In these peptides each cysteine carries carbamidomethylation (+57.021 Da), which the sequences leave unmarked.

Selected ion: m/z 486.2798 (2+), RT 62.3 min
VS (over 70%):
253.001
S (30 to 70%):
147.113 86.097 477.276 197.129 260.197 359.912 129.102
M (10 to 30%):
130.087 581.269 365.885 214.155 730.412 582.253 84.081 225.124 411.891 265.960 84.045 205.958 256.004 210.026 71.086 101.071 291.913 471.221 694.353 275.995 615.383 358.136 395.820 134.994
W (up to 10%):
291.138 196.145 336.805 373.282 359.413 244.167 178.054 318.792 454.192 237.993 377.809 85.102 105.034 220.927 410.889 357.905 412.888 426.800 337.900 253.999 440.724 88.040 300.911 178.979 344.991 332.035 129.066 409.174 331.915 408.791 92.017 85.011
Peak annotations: 147.113 y(1) +K, 260.197 y(2) +L, 373.282 y(3) +I, 615.383 y(5) +NQ, 730.412 y(6) +D, 471.221 b(4), 129.102 y(1)-H2O, 130.087 y(1)-NH3, 225.124 b(2)-NH3, 454.192 b(4)-NH3, 581.269 b(5)-H2O, 582.253 b(5)-NH3, 694.353 b(6)-H2O, 101.071 a(1), 214.155 a(2), 477.276 parent-H2O++, 358.136 int(DNQ), 84.045 immonium Q-NH3, 84.081 immonium K-NH3, 86.097 immonium L/I, 88.040 immonium D
Peptide: QLDNQILK
Certainty: 0.99
Mods: none; Molecular formula: C42H74N12O14; Observed mass: 970.545 Da

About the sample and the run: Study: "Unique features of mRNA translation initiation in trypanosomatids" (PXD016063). The study covers Leishmania tarentolae and Trypanosoma cruzi strain CL Brener. The digesting enzyme was trypsin. For these measurements the instrument was Q Exactive.